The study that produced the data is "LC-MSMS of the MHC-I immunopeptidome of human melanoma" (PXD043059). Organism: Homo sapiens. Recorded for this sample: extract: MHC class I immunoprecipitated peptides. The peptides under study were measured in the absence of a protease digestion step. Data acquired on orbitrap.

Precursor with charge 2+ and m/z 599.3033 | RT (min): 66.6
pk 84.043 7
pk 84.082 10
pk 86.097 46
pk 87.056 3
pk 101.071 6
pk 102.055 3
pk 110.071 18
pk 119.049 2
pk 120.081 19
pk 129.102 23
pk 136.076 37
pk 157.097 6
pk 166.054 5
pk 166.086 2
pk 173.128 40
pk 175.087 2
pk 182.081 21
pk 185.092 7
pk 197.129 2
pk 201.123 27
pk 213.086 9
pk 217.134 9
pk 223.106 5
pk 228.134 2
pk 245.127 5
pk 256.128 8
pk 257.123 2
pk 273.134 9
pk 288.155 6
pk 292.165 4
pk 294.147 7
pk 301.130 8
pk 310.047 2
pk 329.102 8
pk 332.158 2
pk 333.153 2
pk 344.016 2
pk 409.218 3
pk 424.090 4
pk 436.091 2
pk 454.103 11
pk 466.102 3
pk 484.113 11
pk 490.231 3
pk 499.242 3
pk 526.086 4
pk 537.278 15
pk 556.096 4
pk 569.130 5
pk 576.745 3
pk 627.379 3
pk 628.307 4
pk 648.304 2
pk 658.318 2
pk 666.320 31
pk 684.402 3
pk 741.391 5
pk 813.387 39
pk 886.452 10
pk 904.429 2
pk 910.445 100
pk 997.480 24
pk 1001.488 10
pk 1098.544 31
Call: SLSPFEQRAY 0.90
Modified residues: none | Molecular formula: C54H80N14O17 | Mass error: +7.9 ppm | Explained intensity: 65% | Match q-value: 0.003 | Observed mass: 1196.592 Da | Order taken from the database: S1-L2, R8-A9
Identified fragments: 182.081 y1 +Y; 409.218 y3 +RA; 537.278 y4 +Q; 666.320 y5 +E; 813.387 y6 +F; 910.445 y7 +P; 997.480 y8 +S; 499.242 y8^2; 201.123 b2 +SL; 288.155 b3 +S; 648.304 y5-H2O; 490.231 y8-H2O^2; 173.128 a2; 157.097 internal SP-CO; 185.092 internal SP; 217.134 internal PF-CO; 245.127 internal PF; 332.158 internal SPF; 84.043 imm. E-H2O; 86.097 imm. L/I; 101.071 imm. Q; 102.055 imm. E; 120.081 imm. F; 136.076 imm. Y